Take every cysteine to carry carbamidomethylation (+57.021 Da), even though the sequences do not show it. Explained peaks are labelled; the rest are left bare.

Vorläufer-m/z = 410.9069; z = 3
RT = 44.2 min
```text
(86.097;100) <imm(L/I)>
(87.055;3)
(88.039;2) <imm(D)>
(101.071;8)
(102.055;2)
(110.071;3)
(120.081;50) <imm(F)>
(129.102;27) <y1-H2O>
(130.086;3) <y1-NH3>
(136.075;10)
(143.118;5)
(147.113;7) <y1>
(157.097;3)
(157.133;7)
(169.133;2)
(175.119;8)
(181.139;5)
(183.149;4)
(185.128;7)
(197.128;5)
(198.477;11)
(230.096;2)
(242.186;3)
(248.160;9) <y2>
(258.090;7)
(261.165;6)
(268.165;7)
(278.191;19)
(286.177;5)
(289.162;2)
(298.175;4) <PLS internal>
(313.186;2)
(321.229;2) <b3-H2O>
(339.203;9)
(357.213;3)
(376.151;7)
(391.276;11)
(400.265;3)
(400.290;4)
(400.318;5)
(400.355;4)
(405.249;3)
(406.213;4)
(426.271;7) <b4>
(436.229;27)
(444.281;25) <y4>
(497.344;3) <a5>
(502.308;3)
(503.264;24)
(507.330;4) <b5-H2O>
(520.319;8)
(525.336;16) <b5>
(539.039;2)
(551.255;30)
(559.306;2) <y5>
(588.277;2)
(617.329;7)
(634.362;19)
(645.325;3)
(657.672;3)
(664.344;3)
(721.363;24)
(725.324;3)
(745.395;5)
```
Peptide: KPLSVFDPVTK
Conf.: confident
Other candidates: n/a
Modifications: none; Elemental formula: C58H95N13O16; Calculated monoisotopic mass: 1229.7020 Da; Backbone bonds with an ion: 6 of 10; Stretches of unproven order: K1-S4, P8-V9
Likely co-fragmented peptide: LKYPDLPCVK, 3+, precursor 411.56. Ions: b2 at 242.186 | b3 at 405.249 | y3 at 406.213 | y4 at 503.264 | b5 at 617.329

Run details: The sample was taken from Schistosoma mansoni. Experimental condition: material: esophageal fragment of adult worm; time: adult, 45 days after mouse infection. The proteins underwent trypsin digestion. Acquisition instrument: Q Exactive HF.